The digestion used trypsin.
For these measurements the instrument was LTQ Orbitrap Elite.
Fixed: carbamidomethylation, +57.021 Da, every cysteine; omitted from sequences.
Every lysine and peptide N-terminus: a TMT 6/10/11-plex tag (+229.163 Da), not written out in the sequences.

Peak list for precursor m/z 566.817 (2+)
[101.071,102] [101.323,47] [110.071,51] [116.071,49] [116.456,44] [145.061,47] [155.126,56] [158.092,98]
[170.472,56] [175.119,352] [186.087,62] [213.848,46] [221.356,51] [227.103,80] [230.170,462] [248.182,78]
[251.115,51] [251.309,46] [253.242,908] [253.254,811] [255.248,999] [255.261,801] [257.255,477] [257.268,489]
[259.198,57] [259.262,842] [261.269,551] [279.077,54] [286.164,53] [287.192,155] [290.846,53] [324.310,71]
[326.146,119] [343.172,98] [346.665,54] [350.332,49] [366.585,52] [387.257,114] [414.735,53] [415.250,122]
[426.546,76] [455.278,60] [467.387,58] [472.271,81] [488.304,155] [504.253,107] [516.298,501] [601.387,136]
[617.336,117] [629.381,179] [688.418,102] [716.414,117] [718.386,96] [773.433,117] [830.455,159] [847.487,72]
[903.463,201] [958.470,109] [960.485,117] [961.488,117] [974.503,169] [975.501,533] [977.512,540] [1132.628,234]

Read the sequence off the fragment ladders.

A neutral mass of 1131.619 Da follows from the precursor at m/z 566.817 with charge 2+.

y fragments, read from the C-terminus, starting with one water and one proton (19.018):
y1 175.119: +156.101 = R
y? 504.253: +329.134 = an open gap
y? 617.336: +113.083 = L/I
y? 718.386: +101.050 = T
Gap between the last y ion and the whole peptide (MH+): 414.24 = a gap (could be A + N, or G + Q, after taking off the terminal +229.16, in either order)

With a proton (1.007) as the starting point, the b ladder from the N-terminus reads:
b1 287.192: +286.185 = G with the terminal +229.16
b2 415.250: +128.058 = Q
b3 516.298: +101.048 = T
b4 629.381: +113.083 = L/I
b5 716.414: +87.033 = S
b6 773.433: +57.019 = G
b7 830.455: +57.022 = G
From: last b ion; to: whole peptide (MH+ - H2O); difference: 284.16 = a gap (could be Q + R, in either order)

The complement of y 175.119 lies 128.06 from b 830.455: Q

Matched to GQTLSGGQR, 1131.620 Da calc. The ladders do not distinguish L from I.

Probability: 99%
Interpreted peaks: 101.071 = Imm-Q; 158.092 = y1-17; 175.119 = y1; 230.170 = intact tag; 259.198 = a1; 287.192 = b1; 343.172 = y3-17; 387.257 = a2; 415.250 = b2; 488.304 = a3; 504.253 = y5; 516.298 = b3; 601.387 = a4; 617.336 = y6; 629.381 = b4; 688.418 = a5; 716.414 = b5; 718.386 = y7; 773.433 = b6; 830.455 = b7; 1132.628 = prec